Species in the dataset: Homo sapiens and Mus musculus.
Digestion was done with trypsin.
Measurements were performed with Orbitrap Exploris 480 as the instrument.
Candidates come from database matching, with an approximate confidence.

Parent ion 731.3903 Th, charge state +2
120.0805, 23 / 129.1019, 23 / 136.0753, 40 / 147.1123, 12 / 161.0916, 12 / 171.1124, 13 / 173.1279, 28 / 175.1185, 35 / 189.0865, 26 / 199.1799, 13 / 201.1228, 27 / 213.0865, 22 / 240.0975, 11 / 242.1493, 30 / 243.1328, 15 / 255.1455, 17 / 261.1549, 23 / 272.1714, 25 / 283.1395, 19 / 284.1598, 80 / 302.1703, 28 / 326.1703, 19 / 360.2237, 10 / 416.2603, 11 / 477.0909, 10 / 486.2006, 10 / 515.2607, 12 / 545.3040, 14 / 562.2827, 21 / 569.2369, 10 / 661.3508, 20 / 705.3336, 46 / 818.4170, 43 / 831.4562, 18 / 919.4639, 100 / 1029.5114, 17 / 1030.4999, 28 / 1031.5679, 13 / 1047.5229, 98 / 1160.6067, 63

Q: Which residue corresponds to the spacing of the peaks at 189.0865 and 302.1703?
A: Gap: 113.0838 | Match: leucine or isoleucine (L/I) | Residue mass: 113.0841

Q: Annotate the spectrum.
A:
m/z 161.0916: a2
m/z 173.1279: internal SI-CO
m/z 175.1185: y1
m/z 189.0865: b2
m/z 201.1228: internal SI
m/z 242.1493: internal LQ
m/z 284.1598: b3-H2O
m/z 302.1703: b3
m/z 416.2603: y3
m/z 515.2607: y8-H2O++
m/z 545.3040: y4
m/z 705.3336: y5
m/z 818.4170: y6
m/z 919.4639: y7
m/z 1030.4999: y8-NH3
m/z 1047.5229: y8
m/z 1160.6067: y9

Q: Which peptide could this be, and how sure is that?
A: TSILQTLC[Carbamidomethyl]EQLR, probability 99%
Another precursor seems to contribute: GGSVYPDIC[Carbamidomethyl]TISLVAVSDVNK (3+), giving y1 147.1123, y2 261.1549, y3 360.2237, y5 562.2827, y6 661.3508, y8 831.4562, y10 1031.5679